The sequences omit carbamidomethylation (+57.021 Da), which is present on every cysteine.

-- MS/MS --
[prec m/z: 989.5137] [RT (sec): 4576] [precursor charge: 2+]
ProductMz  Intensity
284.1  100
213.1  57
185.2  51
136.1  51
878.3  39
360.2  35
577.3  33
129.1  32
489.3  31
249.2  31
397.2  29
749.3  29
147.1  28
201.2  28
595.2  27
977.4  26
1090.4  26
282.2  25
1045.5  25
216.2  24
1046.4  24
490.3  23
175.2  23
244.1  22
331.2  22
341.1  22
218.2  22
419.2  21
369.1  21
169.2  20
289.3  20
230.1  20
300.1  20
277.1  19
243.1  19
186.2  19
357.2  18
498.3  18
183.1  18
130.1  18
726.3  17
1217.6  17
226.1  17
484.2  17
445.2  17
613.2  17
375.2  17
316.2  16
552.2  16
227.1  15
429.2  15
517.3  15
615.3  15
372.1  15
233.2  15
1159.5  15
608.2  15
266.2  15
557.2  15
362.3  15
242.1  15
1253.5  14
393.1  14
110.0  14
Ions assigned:
m/z 147.1: y1
m/z 218.2: y2
m/z 289.3: y3
m/z 360.2: y4
m/z 489.3: y5
m/z 1045.5: y10
m/z 213.1: b2
m/z 300.1: b3
m/z 129.1: y1-H2O
m/z 282.2: b3-H2O
m/z 185.2: a2
m/z 136.1: Imm-Y
Putative peptide: LVSQDNYLSDLQIEAAAK
Conf.: 0.90
Chemical formula: C86H140N22O31
Theoretical neutral mass: 1977.0055 Da
Bond coverage: 8 of 17
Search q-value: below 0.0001
Source protein: Putative DNA-directed RNA polymerase beta subunit 1 (SPN3US_0023, G5DEB6)
Residues: 14-31
Species: Salmonella phage

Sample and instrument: Origin (species): Salmonella phage SPN3US. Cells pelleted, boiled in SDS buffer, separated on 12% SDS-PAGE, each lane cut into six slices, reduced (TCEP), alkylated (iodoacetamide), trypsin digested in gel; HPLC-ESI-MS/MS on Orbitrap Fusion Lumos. Sample details: material: cells; medium: M9CA medium with glucose. The sample was digested using trypsin. MS/MS acquired on Orbitrap Fusion Lumos. Low-resolution MS/MS; allow 0.5 m/z on fragment masses.